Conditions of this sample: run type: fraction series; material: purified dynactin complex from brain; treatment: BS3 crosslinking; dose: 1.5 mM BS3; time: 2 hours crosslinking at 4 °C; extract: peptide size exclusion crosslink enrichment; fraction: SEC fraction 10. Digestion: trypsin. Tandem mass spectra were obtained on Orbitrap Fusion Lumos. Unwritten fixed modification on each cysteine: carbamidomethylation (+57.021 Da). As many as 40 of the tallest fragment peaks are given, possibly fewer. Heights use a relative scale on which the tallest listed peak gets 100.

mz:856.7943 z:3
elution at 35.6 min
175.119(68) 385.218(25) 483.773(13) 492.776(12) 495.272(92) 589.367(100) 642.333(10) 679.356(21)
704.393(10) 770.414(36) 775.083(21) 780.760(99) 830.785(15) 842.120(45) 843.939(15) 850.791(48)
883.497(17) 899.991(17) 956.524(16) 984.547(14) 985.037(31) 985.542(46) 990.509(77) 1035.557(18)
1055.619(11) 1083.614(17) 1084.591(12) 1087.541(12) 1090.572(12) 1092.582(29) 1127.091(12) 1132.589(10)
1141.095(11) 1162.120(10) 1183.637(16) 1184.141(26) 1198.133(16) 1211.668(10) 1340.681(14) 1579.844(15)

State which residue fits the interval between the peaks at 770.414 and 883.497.
A residue mass of 113.084, that of leucine or isoleucine (L/I), matches the observed gap of 113.083.

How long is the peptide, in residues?
A total of 23 residues.

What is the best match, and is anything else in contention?
LDRNTGLITVQGPVDREDLSTLR - 99%

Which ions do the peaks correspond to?
y1: 175.12
b3: 385.22
b9-H2O(2+): 483.77
b9(2+): 492.78
y8(2+): 495.27
y5: 589.37
y11-NH3(2+): 642.33
y12(2+): 679.36
y6: 704.39
b7: 770.41
y21(3+): 780.76
prec-H2O(3+): 850.79
b8: 883.50
y16(2+): 899.99
y17(2+): 956.52
b9: 984.55
y18(2+): 985.04
y18(2+) M+1: 985.54
b18(2+): 990.51
y19(2+): 1035.56
a10: 1055.62
b10: 1083.61
y9-NH3: 1087.54
b20(2+): 1090.57
y20(2+): 1092.58
b21(2+): 1141.10
y21-NH3(2+): 1162.12
b11: 1211.67
y12-NH3: 1340.68
b15: 1579.84